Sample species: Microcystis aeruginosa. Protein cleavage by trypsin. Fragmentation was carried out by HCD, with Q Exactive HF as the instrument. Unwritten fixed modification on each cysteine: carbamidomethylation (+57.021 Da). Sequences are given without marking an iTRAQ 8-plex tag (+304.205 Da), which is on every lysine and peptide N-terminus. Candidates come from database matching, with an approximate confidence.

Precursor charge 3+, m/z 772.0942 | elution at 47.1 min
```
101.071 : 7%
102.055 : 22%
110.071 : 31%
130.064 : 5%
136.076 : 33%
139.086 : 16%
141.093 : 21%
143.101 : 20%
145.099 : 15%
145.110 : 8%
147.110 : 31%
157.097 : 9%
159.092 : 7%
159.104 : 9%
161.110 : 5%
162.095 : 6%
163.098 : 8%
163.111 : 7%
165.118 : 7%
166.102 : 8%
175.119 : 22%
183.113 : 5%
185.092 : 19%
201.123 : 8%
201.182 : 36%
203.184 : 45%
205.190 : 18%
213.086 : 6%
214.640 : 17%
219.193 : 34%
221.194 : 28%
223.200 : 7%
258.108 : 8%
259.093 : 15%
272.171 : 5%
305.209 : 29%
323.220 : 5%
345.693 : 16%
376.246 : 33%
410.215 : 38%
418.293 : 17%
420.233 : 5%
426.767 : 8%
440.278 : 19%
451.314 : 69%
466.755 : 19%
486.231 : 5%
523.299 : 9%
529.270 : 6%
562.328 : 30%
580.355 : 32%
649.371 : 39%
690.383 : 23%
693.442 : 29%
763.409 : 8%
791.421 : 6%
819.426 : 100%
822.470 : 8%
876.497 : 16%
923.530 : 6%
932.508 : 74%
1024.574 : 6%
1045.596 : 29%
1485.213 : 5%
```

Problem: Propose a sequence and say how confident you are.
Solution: AWQELISSATTELEK (high)

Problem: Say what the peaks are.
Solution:
* 101.071 = Imm-Q
* 102.055 = Imm-E
* 159.092 = Imm-W
* 305.209 = whole tag
* 376.246 = b1
* 451.314 = y1
* 562.328 = b2
* 580.355 = y2
* 690.383 = b3
* 693.442 = y3
* 819.426 = b4
* 923.530 = y5
* 932.508 = b5
* 1024.574 = y6
* 1045.596 = b6